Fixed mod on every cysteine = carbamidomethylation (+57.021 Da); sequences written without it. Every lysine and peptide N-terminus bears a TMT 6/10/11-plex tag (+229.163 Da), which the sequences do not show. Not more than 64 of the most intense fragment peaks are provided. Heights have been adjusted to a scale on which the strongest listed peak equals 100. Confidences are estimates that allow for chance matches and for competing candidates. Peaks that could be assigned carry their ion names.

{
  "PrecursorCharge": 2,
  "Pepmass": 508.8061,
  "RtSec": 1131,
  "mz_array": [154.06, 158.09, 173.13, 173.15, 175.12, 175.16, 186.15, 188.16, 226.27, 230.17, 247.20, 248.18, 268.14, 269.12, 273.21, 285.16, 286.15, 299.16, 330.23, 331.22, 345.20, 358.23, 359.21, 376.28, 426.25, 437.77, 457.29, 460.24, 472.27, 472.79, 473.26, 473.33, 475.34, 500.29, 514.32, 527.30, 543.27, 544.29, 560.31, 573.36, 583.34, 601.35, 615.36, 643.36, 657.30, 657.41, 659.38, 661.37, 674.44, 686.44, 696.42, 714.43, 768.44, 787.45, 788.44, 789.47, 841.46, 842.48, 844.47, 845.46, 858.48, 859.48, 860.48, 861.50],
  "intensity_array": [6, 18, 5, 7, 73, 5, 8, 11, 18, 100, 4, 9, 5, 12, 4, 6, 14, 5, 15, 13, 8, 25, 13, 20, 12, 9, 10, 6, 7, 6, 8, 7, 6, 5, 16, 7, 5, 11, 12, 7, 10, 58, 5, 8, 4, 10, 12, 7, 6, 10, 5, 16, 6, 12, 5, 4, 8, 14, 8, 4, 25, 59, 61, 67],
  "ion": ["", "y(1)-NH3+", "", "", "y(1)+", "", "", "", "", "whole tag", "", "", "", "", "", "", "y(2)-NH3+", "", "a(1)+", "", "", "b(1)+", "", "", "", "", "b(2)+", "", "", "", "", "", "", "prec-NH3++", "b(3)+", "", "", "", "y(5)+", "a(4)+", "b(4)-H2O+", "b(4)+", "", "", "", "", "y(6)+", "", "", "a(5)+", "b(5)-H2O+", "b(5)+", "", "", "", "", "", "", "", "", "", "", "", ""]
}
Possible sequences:
- QVGSIQR	secure
Modifications: only the fixed ones
Theoretical neutral mass: 1015.5977 Da
Bonds covered: 6 of 6
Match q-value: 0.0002
Protein: NHS-like protein 1 (NHSL1, Q5SYE7)
Precursor neutral mass: 1015.598 Da
Residues the ladder does not order: none

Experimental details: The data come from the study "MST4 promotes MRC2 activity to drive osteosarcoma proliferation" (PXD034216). The sample analysed here came from Homo sapiens. Sample details: strain: SaOS-2; material: osteosarcoma cells; tmt mix: MST4 overexpression and empty vector control, three replicates each. Enzyme: trypsin. Instrument: Orbitrap Fusion (fragmentation by HCD).